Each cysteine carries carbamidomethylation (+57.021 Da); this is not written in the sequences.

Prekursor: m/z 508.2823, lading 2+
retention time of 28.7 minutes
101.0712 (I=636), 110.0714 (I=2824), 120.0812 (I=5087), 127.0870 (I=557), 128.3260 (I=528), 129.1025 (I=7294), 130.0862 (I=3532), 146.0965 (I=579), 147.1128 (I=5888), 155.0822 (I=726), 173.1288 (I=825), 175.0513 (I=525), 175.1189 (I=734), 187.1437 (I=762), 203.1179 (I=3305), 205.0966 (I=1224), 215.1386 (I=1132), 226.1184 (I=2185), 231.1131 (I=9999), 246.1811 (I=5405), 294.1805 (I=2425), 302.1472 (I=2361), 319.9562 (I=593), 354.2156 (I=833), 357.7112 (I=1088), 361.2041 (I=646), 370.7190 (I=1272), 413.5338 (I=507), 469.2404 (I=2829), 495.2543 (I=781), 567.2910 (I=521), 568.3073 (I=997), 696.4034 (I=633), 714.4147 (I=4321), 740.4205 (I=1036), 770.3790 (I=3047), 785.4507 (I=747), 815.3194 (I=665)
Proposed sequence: [Delta:H(2)C(2)]-FGAPQKDVK
Estimated confidence: 90%
Alternative assignments: none found
Modifications: an acetaldehyde adduct on the N-terminus
Calculated mass: 1014.5498 Da
Share of listed intensity explained: 78%
Backbone bonds with an ion: 5 of 8
Taxon: Homo sapiens
Measured neutral mass: 1014.550 Da
Residues the ladder does not order: F1-G2, P4-K6
Fragment ions:
ion	m/z
imm(Q)	101.0712
imm(F)	120.0812
y1-H2O+	129.1025
y1-NH3+	130.0862
a1+	146.0965
y1+	147.1128
a2+	203.1179
int. PQ	226.1184
b2+	231.1131
y2+	246.1811
b3+	302.1472
int. PQK	354.2156
y6++	357.7112
y3+	361.2041
int. PQKD	469.2404
int. PQKDV	568.3073
y6-H2O+	696.4034
y6+	714.4147
b7+	770.3790
y7+	785.4507

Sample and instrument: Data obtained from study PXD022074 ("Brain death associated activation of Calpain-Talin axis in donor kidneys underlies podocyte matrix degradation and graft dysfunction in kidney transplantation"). Sample: Homo sapiens. Peptides were produced with trypsin as the protease. Instrument = Q Exactive HF.